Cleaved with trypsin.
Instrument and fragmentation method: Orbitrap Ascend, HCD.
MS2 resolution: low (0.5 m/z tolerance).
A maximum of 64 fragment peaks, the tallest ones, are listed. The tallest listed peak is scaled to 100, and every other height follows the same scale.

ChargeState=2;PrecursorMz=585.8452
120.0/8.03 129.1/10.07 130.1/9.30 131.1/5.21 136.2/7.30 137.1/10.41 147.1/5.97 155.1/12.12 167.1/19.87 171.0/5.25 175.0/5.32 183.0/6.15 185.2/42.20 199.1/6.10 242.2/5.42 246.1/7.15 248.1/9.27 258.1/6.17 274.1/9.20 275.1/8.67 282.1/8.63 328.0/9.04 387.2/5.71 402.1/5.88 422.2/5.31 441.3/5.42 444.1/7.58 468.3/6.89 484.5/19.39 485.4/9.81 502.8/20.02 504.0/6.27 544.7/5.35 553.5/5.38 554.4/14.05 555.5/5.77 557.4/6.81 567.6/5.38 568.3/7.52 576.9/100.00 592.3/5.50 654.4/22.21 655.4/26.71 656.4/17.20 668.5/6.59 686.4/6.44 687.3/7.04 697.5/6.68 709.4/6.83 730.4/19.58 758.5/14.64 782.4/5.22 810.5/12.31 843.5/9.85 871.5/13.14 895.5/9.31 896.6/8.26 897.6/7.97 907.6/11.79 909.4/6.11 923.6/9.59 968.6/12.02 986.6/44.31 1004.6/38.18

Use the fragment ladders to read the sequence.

For precursor m/z 585.8452 and charge 2+: neutral mass 1169.676 Da.

From a start of water plus a proton (19.018), the y ions read from the C-terminal end:
y(n) 185.2: +166.2 = a gap that this step does not resolve
y(n) 697.5: +512.3 = a gap that this step does not resolve
y(n) 810.5: +113.0 = L/I
y(n) 907.6: +97.1 = P
y(n) 1004.6: +97.0 = P
Last y -> MH+ (whole peptide): 166.1 = a gap that this step does not resolve

b ions in order from the N-terminus, measured from a proton (1.007):
b(n) 687.3: +686.3 = a gap that this step does not resolve
b(n) 758.5: +71.2 = A
b(n) 871.5: +113.0 = L/I
b(n) 986.6: +115.1 = D
Last b ion to MH+ minus water: 166.1 = a gap that this step does not resolve

Across the two ladders, b 687.3 to the complement of y 697.5: 213.1 = a gap that could be G + R, or N + V

Result: [166.1 Da]PPL[213.1 Da]ALD[166.2 Da], incomplete where a mass is shown. Each L may be isoleucine.

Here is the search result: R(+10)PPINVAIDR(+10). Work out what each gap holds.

166.1 = R(+10) (calculated 166.109)
213.1 = NV (calculated 213.111)
166.2 = R(+10) (calculated 166.109)
Whole peptide: calculated 1169.678 Da, measured 1169.676.

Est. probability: 99%
Peak assignments: 167.1 = y1-H2O; 185.2 = y1; 246.1 = b2-H2O; 282.1 = y2-H2O; 502.8 = y9++; 576.9 = parent-H2O++; 687.3 = b6; 697.5 = y6; 758.5 = b7; 810.5 = y7; 871.5 = b8; 907.6 = y8; 968.6 = b9-H2O; 986.6 = b9; 1004.6 = y9